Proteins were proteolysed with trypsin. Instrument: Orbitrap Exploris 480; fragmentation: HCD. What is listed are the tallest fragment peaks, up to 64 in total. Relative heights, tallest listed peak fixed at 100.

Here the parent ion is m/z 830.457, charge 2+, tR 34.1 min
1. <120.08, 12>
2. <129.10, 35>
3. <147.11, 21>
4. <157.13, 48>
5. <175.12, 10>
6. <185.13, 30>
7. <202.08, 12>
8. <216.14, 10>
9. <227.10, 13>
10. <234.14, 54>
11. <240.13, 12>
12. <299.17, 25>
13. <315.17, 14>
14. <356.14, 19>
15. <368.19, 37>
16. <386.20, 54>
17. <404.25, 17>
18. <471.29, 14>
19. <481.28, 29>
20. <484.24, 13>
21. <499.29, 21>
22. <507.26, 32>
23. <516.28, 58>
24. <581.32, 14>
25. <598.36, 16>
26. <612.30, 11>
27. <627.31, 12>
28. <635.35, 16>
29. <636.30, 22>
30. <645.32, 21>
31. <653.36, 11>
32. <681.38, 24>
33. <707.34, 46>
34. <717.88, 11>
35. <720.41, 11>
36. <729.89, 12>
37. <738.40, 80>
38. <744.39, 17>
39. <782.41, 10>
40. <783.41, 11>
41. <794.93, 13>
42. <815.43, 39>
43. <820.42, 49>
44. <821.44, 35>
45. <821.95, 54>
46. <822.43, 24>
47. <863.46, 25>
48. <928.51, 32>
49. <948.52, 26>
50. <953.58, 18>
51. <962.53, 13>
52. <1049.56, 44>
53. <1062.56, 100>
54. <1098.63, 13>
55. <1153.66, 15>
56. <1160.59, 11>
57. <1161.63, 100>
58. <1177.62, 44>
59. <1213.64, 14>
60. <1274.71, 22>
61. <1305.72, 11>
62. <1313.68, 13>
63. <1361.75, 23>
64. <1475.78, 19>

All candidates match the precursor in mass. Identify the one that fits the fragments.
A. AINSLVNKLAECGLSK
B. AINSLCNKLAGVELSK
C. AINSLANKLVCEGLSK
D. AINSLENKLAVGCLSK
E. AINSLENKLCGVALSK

The answer is AINSLVNKLAECGLSK, option A. Matched b and y ions per candidate: 25 for A, 15 for B, 17 for C, 17 for D and 15 for E.

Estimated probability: 0.99
Peak labels: 1062.56 [y10], 1161.63 [y11], 738.40 [y14²⁺], 386.20 [b4], 821.95 [parent-NH3²⁺], 234.14 [y2], 820.42 [y8], 157.13 [a2], 707.34 [y7], 368.19 [b4-H2O], 129.10 [y1-H2O], 507.26 [y5], 185.13 [b2], 481.28 [b5-H2O], 948.52 [y9], 299.17 [b3], 681.38 [y13²⁺], 1361.75 [y13], 636.30 [y6], 1274.71 [y12], 147.11 [y1], 499.29 [b5], 1475.78 [y14], 953.58 [b9], 404.25 [y4], 598.36 [b6], 1153.66 [b11], 315.17 [int. INS], 471.29 [a5], 581.32 [y11²⁺], 794.93 [y15²⁺], 1313.68 [b13], 202.08 [int. NS], 729.89 [y14-NH3²⁺], 216.14 [y2-H2O]
Likely interfering peptide: FGIGADGLIAVEPSQGK, charge 2, m/z 829.94; its peaks: 516.28 [y5], 645.32 [y6], 744.39 [y7], 815.43 [y8], 928.51 [y9], 1213.64 [y12]